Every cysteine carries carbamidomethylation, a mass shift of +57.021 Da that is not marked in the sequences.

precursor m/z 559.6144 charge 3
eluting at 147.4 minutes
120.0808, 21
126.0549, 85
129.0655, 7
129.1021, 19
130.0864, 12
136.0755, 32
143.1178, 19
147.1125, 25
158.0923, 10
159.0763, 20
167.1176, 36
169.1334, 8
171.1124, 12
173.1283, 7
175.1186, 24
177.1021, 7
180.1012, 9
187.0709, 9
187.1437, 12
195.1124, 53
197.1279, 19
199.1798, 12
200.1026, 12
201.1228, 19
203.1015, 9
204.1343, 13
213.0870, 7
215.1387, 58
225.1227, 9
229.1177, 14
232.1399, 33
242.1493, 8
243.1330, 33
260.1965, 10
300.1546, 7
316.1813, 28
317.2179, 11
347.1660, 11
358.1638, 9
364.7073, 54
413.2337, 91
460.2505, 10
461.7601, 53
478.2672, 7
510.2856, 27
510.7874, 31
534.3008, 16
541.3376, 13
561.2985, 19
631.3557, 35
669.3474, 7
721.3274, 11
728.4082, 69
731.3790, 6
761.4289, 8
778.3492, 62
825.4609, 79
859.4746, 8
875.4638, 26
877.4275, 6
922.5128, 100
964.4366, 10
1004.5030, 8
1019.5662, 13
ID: EILGTAQSVGCTIDGR
How sure: almost certain, 99%
Alternatives: none close
Modifications: only the fixed ones; Calculated mass: 1675.8199 Da; Intensity explained: 24%; Cleavages seen: 9 of 15; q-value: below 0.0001; Protein: Large ribosomal subunit protein uL11 (rpl12, Q7ZUG1); Protein positions: 131-146; Organism: Danio rerio; Stretches of unproven order: E1-I2, L3-G4, T5-V9
Fragment ions: 175.1186 is y(1), 232.1399 is y(2), 347.1660 is y(3), 460.2505 is y(4), 561.2985 is y(5), 721.3274 is y(6), 778.3492 is y(7), 243.1330 is b(2), 413.2337 is b(4), 158.0923 is y(1)-NH3, 225.1227 is b(2)-H2O, 215.1387 is a(2)

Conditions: The sample originates from Danio rerio. Conditions of this sample: material: whole brain homogenate. Proteolytic enzyme: trypsin. These spectra were measured on Q Exactive.